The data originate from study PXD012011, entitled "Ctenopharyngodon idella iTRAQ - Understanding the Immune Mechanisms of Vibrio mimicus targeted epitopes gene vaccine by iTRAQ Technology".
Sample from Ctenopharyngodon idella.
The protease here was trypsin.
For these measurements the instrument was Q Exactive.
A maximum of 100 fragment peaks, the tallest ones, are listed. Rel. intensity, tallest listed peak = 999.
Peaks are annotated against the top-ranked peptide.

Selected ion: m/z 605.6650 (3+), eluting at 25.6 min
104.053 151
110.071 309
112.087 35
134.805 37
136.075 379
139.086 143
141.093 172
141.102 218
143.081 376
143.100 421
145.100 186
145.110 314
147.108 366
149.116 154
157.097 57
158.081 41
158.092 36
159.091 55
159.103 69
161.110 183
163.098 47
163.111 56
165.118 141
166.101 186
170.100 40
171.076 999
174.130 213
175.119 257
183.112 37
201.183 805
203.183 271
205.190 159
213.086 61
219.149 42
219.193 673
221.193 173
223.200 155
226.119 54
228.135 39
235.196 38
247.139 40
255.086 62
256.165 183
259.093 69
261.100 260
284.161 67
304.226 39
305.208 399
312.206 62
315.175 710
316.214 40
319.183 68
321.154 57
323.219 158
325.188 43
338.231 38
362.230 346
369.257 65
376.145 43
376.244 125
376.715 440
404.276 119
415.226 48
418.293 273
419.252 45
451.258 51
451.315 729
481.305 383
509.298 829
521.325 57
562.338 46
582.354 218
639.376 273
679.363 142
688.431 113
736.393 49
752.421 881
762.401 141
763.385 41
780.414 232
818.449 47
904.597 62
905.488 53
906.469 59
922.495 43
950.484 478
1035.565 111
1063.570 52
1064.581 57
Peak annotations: imm(M) (104.053), internal P[+15.9949]GL (284.161), cleaved tag (305.208), b1 (362.230), y4++ (376.715), y1 (451.315), a2 (481.305), b2 (509.298), y2 (582.354), y3 (639.376), b4 (679.363), y4 (752.421), b5-H2O (762.401), b5 (780.414), b7 (950.484), y7 (1035.565), b8 (1063.570), b8 iso1 (1064.581)
Candidate: [+304.2054]-GFP[+15.9949]GTP[+15.9949]GLP[+15.9949]GMK[+304.2054]
Confidence in the match: 0.40
Observed mass: 1813.973 Da